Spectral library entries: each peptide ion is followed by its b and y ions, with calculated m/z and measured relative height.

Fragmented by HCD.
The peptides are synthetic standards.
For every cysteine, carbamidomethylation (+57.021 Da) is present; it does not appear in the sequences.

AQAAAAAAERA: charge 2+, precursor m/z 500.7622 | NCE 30
200.103 62 b2
246.156 4 y2
271.140 35 b3
342.177 11 b4
375.199 3 y3
413.214 5 b5
446.236 11 y4
456.238 7 b10(2+)
465.244 1 y10(2+)
484.251 2 b6
517.273 24 y5
588.310 41 y6
659.347 47 y7
730.384 48 y8
801.421 100 y9

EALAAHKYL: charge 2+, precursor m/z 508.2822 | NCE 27
132.102 85 y1
201.087 100 b2
295.165 41 y2
314.171 27 b3
385.208 23 b4
408.242 31 y7(2+)
423.260 27 y3
560.319 31 y4
631.356 42 y5
702.393 35 y6
721.399 22 b7

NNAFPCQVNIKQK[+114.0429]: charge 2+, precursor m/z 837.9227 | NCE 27
229.093 32 b2
261.156 5 y1
300.130 65 b3
389.214 5 y2
447.199 10 b4
517.309 13 y3
614.827 26 y9(2+)
630.393 3 y4
688.361 7 y10(2+)
723.880 3 y11(2+)
744.436 9 y5
780.901 4 y12(2+)
843.505 6 y6
1228.647 100 y9
1375.715 13 y10